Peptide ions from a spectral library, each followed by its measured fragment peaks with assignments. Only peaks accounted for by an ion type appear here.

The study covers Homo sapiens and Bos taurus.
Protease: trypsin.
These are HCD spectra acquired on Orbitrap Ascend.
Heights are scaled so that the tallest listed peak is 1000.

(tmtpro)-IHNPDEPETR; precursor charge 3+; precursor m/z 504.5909
moz 175.118, intensity 712, label y1
moz 276.164, intensity 329, label y2
moz 278.182, intensity 590, label b2^2+
moz 418.294, intensity 924, label b1
moz 422.189, intensity 344, label y7^2+
moz 498.593, intensity 284, label prec-H2O^3+
moz 502.252, intensity 511, label y4
moz 555.358, intensity 440, label b2
moz 631.305, intensity 541, label y5
moz 669.348, intensity 508, label b9^2+
moz 843.387, intensity 1000, label y7
ID confidence: 0.99

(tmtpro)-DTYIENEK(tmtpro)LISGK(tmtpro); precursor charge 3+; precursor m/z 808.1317
moz 305.213, intensity 310, label tag ion
moz 420.239, intensity 591, label b1
moz 451.312, intensity 389, label y1
moz 508.339, intensity 342, label y2
moz 521.285, intensity 203, label b2
moz 595.369, intensity 1000, label y3
moz 708.451, intensity 415, label y4
moz 797.437, intensity 236, label b4
moz 801.426, intensity 435, label b8^2+
moz 802.454, intensity 325, label prec-NH3^3+
moz 802.783, intensity 523, label prec-NH3^3+ M+1
moz 821.528, intensity 222, label y5
moz 857.969, intensity 434, label b9^2+
moz 914.515, intensity 436, label b10^2+
moz 915.012, intensity 598, label b10^2+ M+1
ID confidence: 0.99

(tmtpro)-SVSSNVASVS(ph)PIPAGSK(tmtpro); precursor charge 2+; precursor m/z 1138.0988
moz 305.212, intensity 104, label tag ion
moz 392.243, intensity 120, label b1
moz 451.316, intensity 194, label y1
moz 463.317, intensity 35, label a2
moz 491.310, intensity 68, label b2
moz 538.347, intensity 102, label y2
moz 578.343, intensity 77, label b3
moz 595.366, intensity 197, label y3
moz 665.371, intensity 46, label b4
moz 745.441, intensity 54, label y5-H2O
moz 763.456, intensity 1000, label y5
moz 779.414, intensity 231, label b5
moz 850.486, intensity 78, label a6
moz 876.535, intensity 34, label y6
moz 878.482, intensity 253, label b6
moz 949.519, intensity 349, label b7
moz 973.594, intensity 230, label y7
moz 974.593, intensity 280, label y7 M+1
moz 1018.540, intensity 48, label b8-H2O
moz 1036.550, intensity 150, label b8
moz 1042.608, intensity 73, label y8-H3PO4
moz 1043.619, intensity 75, label y8-H3PO4 M+1
moz 1089.116, intensity 97, label prec-H3PO4^2+
moz 1117.604, intensity 113, label b9-H2O
moz 1118.608, intensity 123, label b9-H2O M+1
moz 1135.617, intensity 86, label b9
moz 1204.641, intensity 228, label b10-H3PO4
moz 1205.639, intensity 244, label b10-H3PO4 M+1
moz 1228.709, intensity 64, label y10-H3PO4
moz 1414.770, intensity 114, label b12-H3PO4
moz 1512.745, intensity 82, label b12
moz 1513.749, intensity 104, label b12 M+1
ID confidence: 0.99

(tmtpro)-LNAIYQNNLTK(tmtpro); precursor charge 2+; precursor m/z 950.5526
moz 305.213, intensity 350, label tag ion
moz 390.297, intensity 192, label a1
moz 418.291, intensity 508, label b1
moz 451.315, intensity 740, label y1
moz 532.334, intensity 321, label b2
moz 552.365, intensity 353, label y2
moz 575.378, intensity 132, label a3
moz 603.373, intensity 522, label b3
moz 716.448, intensity 603, label b4
moz 779.500, intensity 213, label y4
moz 893.531, intensity 274, label y5
moz 941.549, intensity 280, label prec-H2O^2+
moz 942.035, intensity 1000, label prec-NH3^2+
moz 1007.577, intensity 242, label b6
moz 1021.583, intensity 303, label y6
moz 1121.633, intensity 150, label b7
moz 1184.638, intensity 566, label y7
moz 1482.793, intensity 187, label y10
ID confidence: 0.99